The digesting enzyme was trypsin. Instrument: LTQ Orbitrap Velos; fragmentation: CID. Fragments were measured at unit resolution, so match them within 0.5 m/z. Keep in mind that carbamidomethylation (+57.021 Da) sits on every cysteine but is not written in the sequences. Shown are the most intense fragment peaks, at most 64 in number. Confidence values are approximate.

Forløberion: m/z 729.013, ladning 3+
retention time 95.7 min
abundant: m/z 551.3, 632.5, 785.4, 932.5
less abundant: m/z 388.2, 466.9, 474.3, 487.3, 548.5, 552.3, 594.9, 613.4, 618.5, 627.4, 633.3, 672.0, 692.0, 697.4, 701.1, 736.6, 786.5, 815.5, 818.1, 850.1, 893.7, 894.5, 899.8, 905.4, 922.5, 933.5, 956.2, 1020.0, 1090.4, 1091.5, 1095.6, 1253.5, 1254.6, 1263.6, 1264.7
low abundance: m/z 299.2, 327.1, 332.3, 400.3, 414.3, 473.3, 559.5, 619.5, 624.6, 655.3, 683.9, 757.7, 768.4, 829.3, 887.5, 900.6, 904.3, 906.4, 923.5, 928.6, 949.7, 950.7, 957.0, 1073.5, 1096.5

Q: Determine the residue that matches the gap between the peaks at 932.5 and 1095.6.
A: The gap comes to 163.1. The residue that fits is tyrosine (Y), residue mass 163.1.

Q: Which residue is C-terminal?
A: Lysine (K)

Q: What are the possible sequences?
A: DGNLSGQSYPAYFAYYLQK
Confidence: almost certain, 99%

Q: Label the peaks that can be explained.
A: y10²⁺ 632.5 | y6 785.4 | y7 932.5 | y4 551.3 | y6 M+1 786.5 | b11 1090.4 | y7 M+1 933.5 | y15²⁺ 893.7 | b15²⁺ 818.1 | b9 922.5 | b12²⁺ 627.4 | b12 1253.5 | b17²⁺ 956.2 | b14²⁺ 736.6 | b11 M+1 1091.5 | b13²⁺ 701.1 | y14²⁺ 850.1 | y10 1263.6 | b12 M+1 1254.6 | b18²⁺ 1020.0 | y8 1095.6 | y10 M+1 1264.7 | b12-H2O²⁺ 618.5 | y7²⁺ 466.9 | y8²⁺ 548.5 | y4 M+1 552.3 | y3 388.2 | b5 487.3 | y5-NH3 697.4 | y8 M+1 1096.5 | b9-H2O 904.3 | b9 M+1 923.5 | b7-NH3 655.3 | y6-NH3 768.4 | y12²⁺ 757.7 | b4 400.3 | b11-NH3 1073.5

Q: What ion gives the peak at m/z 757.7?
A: At m/z 757.7: y12²⁺, corresponding to the last 12 residues (SYPAYFAYYLQK), charge 2+.

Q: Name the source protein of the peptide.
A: Surface lipoprotein (p65, Q5ZZN0, Mesomycoplasma hyopneumoniae), residues 68 to 86.

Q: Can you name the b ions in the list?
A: b4, b5, b9, b11, b12, b13, b14, b15, b17 and b18.